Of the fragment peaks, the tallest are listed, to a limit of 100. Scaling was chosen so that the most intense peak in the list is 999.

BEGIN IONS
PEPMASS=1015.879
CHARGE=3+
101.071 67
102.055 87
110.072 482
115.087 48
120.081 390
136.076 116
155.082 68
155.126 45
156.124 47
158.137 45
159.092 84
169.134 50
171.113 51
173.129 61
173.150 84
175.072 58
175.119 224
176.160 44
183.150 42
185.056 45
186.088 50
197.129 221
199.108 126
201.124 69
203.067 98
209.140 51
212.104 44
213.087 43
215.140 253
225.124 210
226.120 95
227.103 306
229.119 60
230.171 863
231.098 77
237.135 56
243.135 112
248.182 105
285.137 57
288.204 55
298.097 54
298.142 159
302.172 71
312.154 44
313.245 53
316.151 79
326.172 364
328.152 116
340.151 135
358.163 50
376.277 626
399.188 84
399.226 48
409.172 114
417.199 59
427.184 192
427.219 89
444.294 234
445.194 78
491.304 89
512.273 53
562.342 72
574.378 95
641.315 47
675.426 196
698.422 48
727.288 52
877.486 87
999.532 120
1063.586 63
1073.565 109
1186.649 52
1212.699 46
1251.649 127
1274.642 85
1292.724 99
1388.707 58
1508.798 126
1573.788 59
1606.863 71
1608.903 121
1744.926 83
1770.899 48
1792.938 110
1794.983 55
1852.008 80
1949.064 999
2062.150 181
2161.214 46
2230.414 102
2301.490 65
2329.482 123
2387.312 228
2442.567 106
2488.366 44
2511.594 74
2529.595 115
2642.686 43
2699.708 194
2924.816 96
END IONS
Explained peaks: 102.06 [a1] | 159.09 [W immonium] | 215.14 [a2] | 225.12 [b2-H2O] | 230.17 [intact tag] | 243.14 [b2] | 298.14 [internal-LDS-H2O] | 302.17 [internal-SIT] | 316.15 [internal-LDS] | 326.17 [internal-PEV] | 328.15 [internal-TPE] | 340.15 [b3-H2O] | 358.16 [b3] | 376.28 [y1] | 399.23 [internal-SITP] | 417.20 [a4] | 427.18 [b4-H2O] | 427.22 [internal-TPEV] | 445.19 [b4] | 491.30 [y2] | 562.34 [y3] | 641.32 [b6-H2O] | 675.43 [y4] | 698.42 [internal-PGWK(tmt)] | 877.49 [y6] | 1063.59 [y8] | 1251.65 [b12] | 1292.72 [y20-NH3^2+] | 1608.90 [y11] | 1794.98 [b14] | 1852.01 [b15] | 1949.06 [y14] | 2062.15 [y15] | 2161.21 [y16] | 2387.31 [y18] | 2488.37 [y19]
Peptide call: ELDSITPEVLPGWK(tmt)GMSVSDLADK(tmt) (prob. 99%)
Mods: a TMT 6/10/11-plex tag on K14 and a TMT 6/10/11-plex tag on K24; Matched intensity: 50%; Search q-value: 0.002; Species: Homo sapiens; Measured neutral mass: 3044.615 Da; Stretches of unproven order: E1-L2, P7-E8, P11-G12, S17-V18, S19-D20

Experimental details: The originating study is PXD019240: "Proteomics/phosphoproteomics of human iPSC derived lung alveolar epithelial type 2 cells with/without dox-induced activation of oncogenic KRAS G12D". Organism(s): Homo sapiens. Recorded for this sample: strain: iPSC line with NKX2-1 GFP and SFTPC tdTomato reporters; material: iPSC-derived alveolar epithelial type 2 cells; genotype: doxycycline-inducible KRAS G12D in AAVS1; extract: whole proteome; tmt mix: doxycycline vs vehicle. enzyme=trypsin. Instrument used: Q Exactive HF-X. Processing: isotope clusters collapsed and converted to charge 1; other peaks left as measured.